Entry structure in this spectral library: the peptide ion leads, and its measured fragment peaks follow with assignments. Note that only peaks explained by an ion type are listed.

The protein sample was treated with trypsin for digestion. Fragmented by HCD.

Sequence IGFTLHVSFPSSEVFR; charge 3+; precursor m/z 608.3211
110.070	14	imm(H)
120.079	63	imm(F)
171.112	31	b2
175.119	21	y1
411.211	40	y7²⁺
421.264	19	y3
550.305	21	y4
637.333	55	y5
646.320	24	y11²⁺
724.359	93	y6
821.417	100	y7
837.452	24	b8-H2O
855.448	47	y15²⁺
984.518	26	b9-H2O
1055.510	68	y9
How sure: almost certain

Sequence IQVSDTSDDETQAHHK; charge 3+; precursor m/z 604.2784
129.101	77	y1-H2O
147.111	24	y1
225.123	29	b2-NH3
242.148	78	b2
284.170	20	y2
304.113	11	internal SDT
421.229	25	y3
584.254	17	y10²⁺
634.780	38	y11²⁺
692.287	21	y12²⁺
692.791	25	y12²⁺ M+1
721.376	23	y6
726.808	26	y13-H2O²⁺
727.297	17	y13-NH3²⁺
735.807	75	y13²⁺
785.341	100	y14²⁺
840.859	28	y15-NH3²⁺
850.413	20	y7
965.447	25	y8
1080.464	25	y9
1167.507	36	y10
How sure: almost certain

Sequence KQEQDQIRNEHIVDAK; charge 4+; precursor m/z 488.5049
110.070	17	imm(H)
129.101	84	y1-H2O
130.085	19	y1-NH3
147.112	26	y1
200.138	10	y2-H2O
218.149	100	y2
240.133	9	b2-NH3
333.178	23	y3
432.240	39	y4
441.586	13	y11³⁺
469.568	23	b11³⁺
484.248	12	precursor-NH3⁴⁺
507.256	14	b12³⁺
545.334	14	y5
578.623	39	b14³⁺
602.304	17	b15³⁺
602.637	34	b15³⁺ M+1
626.806	24	b10-NH3²⁺
635.319	38	b10²⁺
695.334	23	b11-NH3²⁺
703.844	83	b11²⁺
719.388	15	y12²⁺
739.351	14	b6-H2O
How sure: almost certain

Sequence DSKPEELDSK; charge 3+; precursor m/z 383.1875
84.080	26	imm(K-NH3)
86.096	13	imm(L/I)
88.039	6	a1
102.055	7	imm(E)
129.102	100	y1-H2O
130.086	42	y1-NH3
147.112	79	y1
175.071	9	a2
216.134	11	y2-H2O
234.144	44	y2
331.160	5	b3
349.172	22	y3
409.203	6	y7²⁺
462.254	13	y4
573.287	5	y5-H2O
584.258	5	internal PEELD
799.385	5	b7
817.393	11	y7
How sure: almost certain

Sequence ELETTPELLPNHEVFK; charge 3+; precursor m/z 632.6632
120.080	8	imm(F)
129.101	8	y1-H2O
130.086	6	y1-NH3
147.112	7	y1
197.127	31	y3²⁺
199.106	11	internal TP
215.138	48	a2
225.121	17	b2-H2O
227.102	29	internal PE
243.134	13	b2
294.181	13	y2
340.187	32	internal PEL
354.167	12	b3-H2O
435.728	14	y7²⁺
441.237	6	internal TPEL
453.269	11	internal PELL
455.210	7	b4-H2O
522.286	7	y4
661.863	70	y11²⁺
712.383	9	y12²⁺
712.883	9	y12²⁺ M+1
724.341	7	internal PNHEVF
827.430	7	y14²⁺
870.448	100	y7
983.531	25	y8
1096.607	17	y9
1322.720	11	y11
How sure: almost certain